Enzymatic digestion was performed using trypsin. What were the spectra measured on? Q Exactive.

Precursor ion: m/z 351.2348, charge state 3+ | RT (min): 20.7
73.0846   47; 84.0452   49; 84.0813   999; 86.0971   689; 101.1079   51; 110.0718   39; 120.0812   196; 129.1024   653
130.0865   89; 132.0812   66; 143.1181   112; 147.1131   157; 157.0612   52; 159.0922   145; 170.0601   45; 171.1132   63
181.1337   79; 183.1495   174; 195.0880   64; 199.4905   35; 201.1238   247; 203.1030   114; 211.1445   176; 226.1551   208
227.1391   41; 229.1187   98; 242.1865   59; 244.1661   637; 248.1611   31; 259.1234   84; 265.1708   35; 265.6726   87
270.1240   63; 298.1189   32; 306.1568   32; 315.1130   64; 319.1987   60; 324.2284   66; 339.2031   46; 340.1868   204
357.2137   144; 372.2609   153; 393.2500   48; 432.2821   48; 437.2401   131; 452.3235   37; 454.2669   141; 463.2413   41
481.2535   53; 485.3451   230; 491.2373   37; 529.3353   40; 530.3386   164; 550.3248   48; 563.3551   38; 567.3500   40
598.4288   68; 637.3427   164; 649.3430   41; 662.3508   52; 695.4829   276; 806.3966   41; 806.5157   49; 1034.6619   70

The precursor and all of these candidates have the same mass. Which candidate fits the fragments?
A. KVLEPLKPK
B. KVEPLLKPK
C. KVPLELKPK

B.

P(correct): 99%
Marked peaks: E-H2O immonium = 84.0452 | K-NH3 immonium = 84.0813 | L/I immonium = 86.0971 | a1 = 101.1079 | y1-H2O = 129.1024 | y1-NH3 = 130.0865 | y1 = 147.1131 | int(VE-CO) = 201.1238 | b2-NH3 = 211.1445 | y2-H2O = 226.1551 | y2-NH3 = 227.1391 | int(VE) = 229.1187 | int(LK) = 242.1865 | y2 = 244.1661 | int(PLL) = 324.2284 | b3-H2O = 339.2031 | b3-NH3 = 340.1868 | b3 = 357.2137 | y3 = 372.2609 | b4-NH3 = 437.2401 | int(PLLK) = 452.3235 | b4 = 454.2669 | y4 = 485.3451 | b5-NH3 = 550.3248 | b5 = 567.3500 | y5 = 598.4288 | y6 = 695.4829 | y7-H2O = 806.5157